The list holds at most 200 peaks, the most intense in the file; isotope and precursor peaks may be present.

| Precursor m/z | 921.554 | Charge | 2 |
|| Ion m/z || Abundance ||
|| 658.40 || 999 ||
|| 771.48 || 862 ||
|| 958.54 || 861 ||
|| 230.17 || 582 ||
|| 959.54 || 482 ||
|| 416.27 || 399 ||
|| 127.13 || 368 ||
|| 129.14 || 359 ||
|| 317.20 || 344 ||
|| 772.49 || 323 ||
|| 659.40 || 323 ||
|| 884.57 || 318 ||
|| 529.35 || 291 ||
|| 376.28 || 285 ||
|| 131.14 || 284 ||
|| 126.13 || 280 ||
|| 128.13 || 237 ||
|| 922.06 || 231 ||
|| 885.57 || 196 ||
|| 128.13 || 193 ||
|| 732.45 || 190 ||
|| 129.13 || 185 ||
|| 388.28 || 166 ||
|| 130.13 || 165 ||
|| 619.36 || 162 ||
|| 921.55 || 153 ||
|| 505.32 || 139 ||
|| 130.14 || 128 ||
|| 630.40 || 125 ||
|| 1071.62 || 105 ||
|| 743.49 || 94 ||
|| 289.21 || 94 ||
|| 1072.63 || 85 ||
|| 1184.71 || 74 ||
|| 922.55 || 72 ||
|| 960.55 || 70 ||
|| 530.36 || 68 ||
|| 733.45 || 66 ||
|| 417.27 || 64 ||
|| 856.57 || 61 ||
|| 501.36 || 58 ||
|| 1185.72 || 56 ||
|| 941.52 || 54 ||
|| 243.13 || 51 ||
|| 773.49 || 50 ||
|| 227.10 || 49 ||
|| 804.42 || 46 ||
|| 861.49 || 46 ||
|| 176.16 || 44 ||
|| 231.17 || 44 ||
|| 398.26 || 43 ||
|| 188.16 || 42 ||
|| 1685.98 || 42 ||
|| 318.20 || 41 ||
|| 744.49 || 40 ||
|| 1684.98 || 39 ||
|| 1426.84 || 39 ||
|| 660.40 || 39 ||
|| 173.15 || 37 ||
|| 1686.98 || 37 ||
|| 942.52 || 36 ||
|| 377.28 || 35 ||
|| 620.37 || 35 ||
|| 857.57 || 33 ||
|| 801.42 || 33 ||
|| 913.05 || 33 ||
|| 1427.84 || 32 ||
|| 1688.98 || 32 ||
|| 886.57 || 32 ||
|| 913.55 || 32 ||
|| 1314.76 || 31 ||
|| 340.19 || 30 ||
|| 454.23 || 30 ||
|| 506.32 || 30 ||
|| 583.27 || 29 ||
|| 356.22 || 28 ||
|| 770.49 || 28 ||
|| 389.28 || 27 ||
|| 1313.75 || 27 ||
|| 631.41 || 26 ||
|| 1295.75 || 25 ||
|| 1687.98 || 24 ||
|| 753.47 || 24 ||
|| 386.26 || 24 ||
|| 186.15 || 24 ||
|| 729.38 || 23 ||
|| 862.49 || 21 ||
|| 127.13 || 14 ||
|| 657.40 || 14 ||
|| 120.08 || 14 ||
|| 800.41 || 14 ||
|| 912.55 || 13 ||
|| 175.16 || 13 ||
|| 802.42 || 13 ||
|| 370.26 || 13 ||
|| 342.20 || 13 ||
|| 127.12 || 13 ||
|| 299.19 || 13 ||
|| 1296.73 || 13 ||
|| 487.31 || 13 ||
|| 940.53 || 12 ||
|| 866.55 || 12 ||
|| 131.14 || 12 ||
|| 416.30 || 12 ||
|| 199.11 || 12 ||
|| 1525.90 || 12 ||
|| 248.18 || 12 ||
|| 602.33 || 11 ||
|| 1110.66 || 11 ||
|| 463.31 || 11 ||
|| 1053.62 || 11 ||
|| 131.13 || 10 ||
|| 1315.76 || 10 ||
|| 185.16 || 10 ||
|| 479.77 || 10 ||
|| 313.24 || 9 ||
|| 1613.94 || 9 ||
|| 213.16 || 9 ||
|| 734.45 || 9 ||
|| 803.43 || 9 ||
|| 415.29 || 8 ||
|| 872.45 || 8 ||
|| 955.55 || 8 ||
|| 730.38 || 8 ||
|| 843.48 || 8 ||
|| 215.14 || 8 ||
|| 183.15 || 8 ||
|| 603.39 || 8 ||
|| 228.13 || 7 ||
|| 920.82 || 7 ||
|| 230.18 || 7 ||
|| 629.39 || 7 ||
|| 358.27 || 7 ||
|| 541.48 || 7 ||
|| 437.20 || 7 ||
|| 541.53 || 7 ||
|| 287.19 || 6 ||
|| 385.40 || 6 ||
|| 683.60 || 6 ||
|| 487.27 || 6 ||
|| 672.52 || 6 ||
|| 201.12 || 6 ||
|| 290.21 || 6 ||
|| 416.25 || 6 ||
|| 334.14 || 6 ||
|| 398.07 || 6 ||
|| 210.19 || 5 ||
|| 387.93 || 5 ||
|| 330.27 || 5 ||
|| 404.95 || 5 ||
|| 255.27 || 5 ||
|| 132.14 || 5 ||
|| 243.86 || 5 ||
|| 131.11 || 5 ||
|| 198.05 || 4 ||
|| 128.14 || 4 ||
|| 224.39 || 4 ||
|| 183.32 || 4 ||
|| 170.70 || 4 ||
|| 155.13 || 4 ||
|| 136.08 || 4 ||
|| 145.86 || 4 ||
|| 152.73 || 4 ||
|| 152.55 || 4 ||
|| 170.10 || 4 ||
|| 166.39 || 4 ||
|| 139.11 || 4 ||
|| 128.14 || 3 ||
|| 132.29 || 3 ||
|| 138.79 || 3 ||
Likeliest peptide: (+229.16)-SVLELIPELNEK(+229.16)
Estimated confidence: 99%
Calculated monoisotopic mass: 1841.0916 Da; Bond coverage: 11 of 11; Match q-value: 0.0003; Source protein: Leucine-rich PPR motif-containing protein, mitochondrial (LRPPRC, P42704); Residues: 1306-1317; Neutral mass: 1841.093 Da; Residues the ladder does not order: none
Fragment annotation:
126.13  reporter
127.12  reporter
127.13  reporter
127.13  reporter
128.13  reporter
128.13  reporter
128.14  reporter
128.14  reporter
129.13  reporter
129.14  reporter
130.13  reporter
130.14  reporter
131.13  reporter
131.14  reporter
131.14  reporter
132.14  reporter iso1
185.16  internal-VL-CO
199.11  internal-PE-CO
213.16  internal-VL
215.14  internal-LE-CO
227.10  internal-PE
228.13  internal-LN
230.17  intact tag
231.17  intact tag iso1
243.13  internal-LE
289.21  a(1)
290.21  a(1) iso1
317.20  b(1)
318.20  b(1) iso1
340.19  internal-IPE
342.20  internal-VLE
356.22  internal-LEL
358.27  y(1)-H2O
376.28  y(1)
377.28  y(1) iso1
388.28  a(2)
389.28  a(2) iso1
398.26  b(2)-H2O
416.27  b(2)
417.27  b(2) iso1
454.23  internal-PELN
479.77  y(6)^2
487.31  y(2)-H2O
501.36  a(3)
505.32  y(2)
506.32  y(2) iso1
529.35  b(3)
530.36  b(3) iso1
583.27  internal-PELNE
602.33  y(3)-NH3
619.36  y(3)
620.37  y(3) iso1
630.40  a(4)
631.41  a(4) iso1
658.40  b(4)
659.40  b(4) iso1
660.40  b(4) iso2
732.45  y(4)
733.45  y(4) iso1
734.45  y(4) iso2
743.49  a(5)
744.49  a(5) iso1
753.47  b(5)-H2O
771.48  b(5)
772.49  b(5) iso1
773.49  b(5) iso2
843.48  y(5)-H2O
856.57  a(6)
857.57  a(6) iso1
861.49  y(5)
862.49  y(5) iso1
866.55  b(6)-H2O
884.57  b(6)
885.57  b(6) iso1
886.57  b(6) iso2
912.55  p-H2O^2
913.05  p-NH3^2
913.55  p-NH3^2 iso1
921.55  p^2
922.06  p^2 iso1
922.55  p^2 iso2
940.53  y(6)-H2O
941.52  y(6)-NH3
942.52  y(6)-NH3 iso1
958.54  y(6)
959.54  y(6) iso1
960.55  y(6) iso2
1053.62  y(7)-H2O
1071.62  y(7)
1072.63  y(7) iso1
1110.66  b(8)
1184.71  y(8)
1185.72  y(8) iso1
1295.75  y(9)-H2O
1296.73  y(9)-NH3
1313.75  y(9)
1314.76  y(9) iso1
1315.76  y(9) iso2
1426.84  y(10)
1427.84  y(10) iso1
1525.90  y(11)

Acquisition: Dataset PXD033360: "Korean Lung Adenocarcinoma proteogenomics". Sample organism: Homo sapiens. Protease used: trypsin. Data were collected with HCD fragmentation on Q Exactive.